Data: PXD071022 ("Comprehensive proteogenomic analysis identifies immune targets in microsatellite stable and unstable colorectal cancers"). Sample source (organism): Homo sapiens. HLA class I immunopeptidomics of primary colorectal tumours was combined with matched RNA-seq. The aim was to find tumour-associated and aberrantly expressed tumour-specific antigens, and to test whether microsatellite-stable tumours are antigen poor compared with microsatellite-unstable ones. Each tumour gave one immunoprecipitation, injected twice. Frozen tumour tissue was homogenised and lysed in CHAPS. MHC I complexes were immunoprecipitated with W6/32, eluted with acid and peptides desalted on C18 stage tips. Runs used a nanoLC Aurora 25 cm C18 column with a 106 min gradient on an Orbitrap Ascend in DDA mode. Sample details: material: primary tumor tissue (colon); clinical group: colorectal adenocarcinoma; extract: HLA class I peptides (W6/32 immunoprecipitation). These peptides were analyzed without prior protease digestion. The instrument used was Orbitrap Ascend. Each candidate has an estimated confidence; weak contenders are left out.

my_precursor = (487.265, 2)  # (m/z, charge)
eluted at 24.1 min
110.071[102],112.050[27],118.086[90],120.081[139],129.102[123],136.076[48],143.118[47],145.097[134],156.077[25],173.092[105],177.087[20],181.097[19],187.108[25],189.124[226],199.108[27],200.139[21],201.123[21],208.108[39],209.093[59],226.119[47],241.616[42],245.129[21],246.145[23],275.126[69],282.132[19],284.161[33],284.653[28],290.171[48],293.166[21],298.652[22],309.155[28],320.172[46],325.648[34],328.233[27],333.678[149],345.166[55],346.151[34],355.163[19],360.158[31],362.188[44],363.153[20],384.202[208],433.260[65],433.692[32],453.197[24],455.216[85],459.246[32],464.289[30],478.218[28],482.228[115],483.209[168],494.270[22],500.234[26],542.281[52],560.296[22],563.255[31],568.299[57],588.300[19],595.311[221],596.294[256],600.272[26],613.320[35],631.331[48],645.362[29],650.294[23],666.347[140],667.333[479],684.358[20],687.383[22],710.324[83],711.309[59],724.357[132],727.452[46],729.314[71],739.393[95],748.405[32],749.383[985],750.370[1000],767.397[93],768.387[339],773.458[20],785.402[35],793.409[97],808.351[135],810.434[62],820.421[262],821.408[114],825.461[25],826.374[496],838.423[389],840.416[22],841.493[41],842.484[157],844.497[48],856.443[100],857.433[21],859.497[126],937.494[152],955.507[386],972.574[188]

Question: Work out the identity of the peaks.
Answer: 110.071 = immonium H | 118.086 = y1 | 189.124 = y2 | 208.108 = b2-18 | 209.093 = b2-17 | 226.119 = b2 | 241.616 = b4-18(2+) | 290.171 = y3 | 298.652 = b5-17(2+) | 333.678 = b6-18(2+) | 345.166 = b3-18 | 346.151 = b3-17 | 384.202 = b7-18(2+) | 459.246 = internal-HHLA | 482.228 = b4-18 | 483.209 = b4-17 | 500.234 = b4 | 595.311 = b5-18 | 596.294 = b5-17 | 613.320 = b5 | 666.347 = b6-18 | 667.333 = b6-17 | 684.358 = b6 | 748.405 = y7 | 767.397 = b7-18 | 785.402 = b7 | 856.443 = b8

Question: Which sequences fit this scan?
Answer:
1. QPHHLATAV, near certain
Probable co-eluting peptide: FPEQAHSSA, 2+, precursor 487.22. Ions: 177.087 = y2 | 245.129 = b2 | 600.272 = y6 | 710.324 = b6 | 729.314 = y7 | 826.374 = y8